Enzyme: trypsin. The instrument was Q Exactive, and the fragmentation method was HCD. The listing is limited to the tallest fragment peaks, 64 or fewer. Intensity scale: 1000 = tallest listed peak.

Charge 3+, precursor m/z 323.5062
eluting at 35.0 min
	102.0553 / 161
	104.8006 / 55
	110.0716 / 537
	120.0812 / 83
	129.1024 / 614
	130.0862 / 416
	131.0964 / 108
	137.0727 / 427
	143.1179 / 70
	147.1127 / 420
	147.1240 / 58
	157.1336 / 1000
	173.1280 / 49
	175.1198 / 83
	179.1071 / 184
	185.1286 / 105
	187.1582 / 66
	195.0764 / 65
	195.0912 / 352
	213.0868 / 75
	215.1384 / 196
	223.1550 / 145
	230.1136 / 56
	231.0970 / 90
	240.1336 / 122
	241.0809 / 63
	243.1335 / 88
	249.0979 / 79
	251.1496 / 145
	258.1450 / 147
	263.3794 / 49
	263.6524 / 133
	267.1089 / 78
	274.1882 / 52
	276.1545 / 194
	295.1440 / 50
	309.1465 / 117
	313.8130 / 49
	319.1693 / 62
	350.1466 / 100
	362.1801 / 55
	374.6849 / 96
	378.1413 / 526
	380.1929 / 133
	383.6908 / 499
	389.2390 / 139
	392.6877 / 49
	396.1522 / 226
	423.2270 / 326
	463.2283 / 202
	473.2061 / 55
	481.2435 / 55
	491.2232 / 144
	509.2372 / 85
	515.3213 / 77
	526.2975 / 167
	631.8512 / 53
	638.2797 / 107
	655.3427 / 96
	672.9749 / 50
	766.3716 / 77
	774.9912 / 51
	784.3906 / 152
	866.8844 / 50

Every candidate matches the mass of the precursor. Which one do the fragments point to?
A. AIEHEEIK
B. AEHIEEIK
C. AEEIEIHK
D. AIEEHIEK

D

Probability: 0.99
Ions assigned:
| m/z | ion |
|---|---|
| 102.0553 | imm E |
| 110.0716 | imm H |
| 129.1024 | y1-H2O |
| 130.0862 | y1-NH3 |
| 147.1127 | y1 |
| 157.1336 | a2 |
| 185.1286 | b2 |
| 215.1384 | int. IE-CO |
| 223.1550 | int. HI-CO |
| 243.1335 | int. IE |
| 249.0979 | int. EH-H2O |
| 251.1496 | int. HI |
| 258.1450 | y2-H2O |
| 263.6524 | y4++ |
| 267.1089 | int. EH |
| 276.1545 | y2 |
| 319.1693 | y5-H2O++ |
| 362.1801 | int. EHI-H2O |
| 378.1413 | int. EEH-H2O |
| 380.1929 | int. EHI |
| 383.6908 | y6-H2O++ |
| 389.2390 | y3 |
| 396.1522 | int. EEH |
| 509.2372 | int. IEEH |
| 526.2975 | y4 |
| 655.3427 | y5 |
| 766.3716 | y6-H2O |
| 784.3906 | y6 |